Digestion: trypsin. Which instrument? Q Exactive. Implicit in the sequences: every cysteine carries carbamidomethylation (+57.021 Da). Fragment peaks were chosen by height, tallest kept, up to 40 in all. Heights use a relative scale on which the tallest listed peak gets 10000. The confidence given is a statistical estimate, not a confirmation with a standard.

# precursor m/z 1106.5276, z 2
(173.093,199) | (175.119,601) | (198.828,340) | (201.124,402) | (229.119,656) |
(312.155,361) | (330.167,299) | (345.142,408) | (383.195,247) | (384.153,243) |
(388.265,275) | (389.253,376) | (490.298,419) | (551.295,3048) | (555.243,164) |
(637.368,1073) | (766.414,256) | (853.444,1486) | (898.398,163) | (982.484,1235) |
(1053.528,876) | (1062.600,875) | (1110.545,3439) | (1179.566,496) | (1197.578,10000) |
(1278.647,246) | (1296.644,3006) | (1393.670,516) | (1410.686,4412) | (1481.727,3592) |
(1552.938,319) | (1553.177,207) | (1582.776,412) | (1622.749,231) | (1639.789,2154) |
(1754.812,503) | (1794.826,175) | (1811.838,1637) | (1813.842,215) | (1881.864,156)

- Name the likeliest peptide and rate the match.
  VETAGDGTANVSGAESEFTTIR (prob. 0.99)

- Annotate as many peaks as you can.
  {"173.093": "TA internal", "175.119": "y1", "201.124": "a2", "229.119": "b2", "312.155": "b3-H2O", "330.167": "b3", "345.142": "TAGD internal", "383.195": "b4-H2O", "389.253": "y3", "490.298": "y4", "555.243": "b6-H2O", "637.368": "y5", "766.414": "y6", "853.444": "y7", "898.398": "b10-H2O", "982.484": "y8", "1053.528": "y9", "1110.545": "y10", "1179.566": "y11-H2O", "1197.578": "y11", "1278.647": "y12-H2O", "1296.644": "y12", "1393.670": "y13-NH3", "1410.686": "y13", "1481.727": "y14", "1582.776": "y15", "1639.789": "y16", "1754.812": "y17", "1794.826": "y18-NH3", "1811.838": "y18"}

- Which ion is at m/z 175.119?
  m/z 175.119 is identified as y1, representing the last residue (R), charge 1+.

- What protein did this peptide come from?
  Uncharacterized protein (FUT82_16415, A0A0B7GZK3, Treponema phagedenis), residues 305 to 326.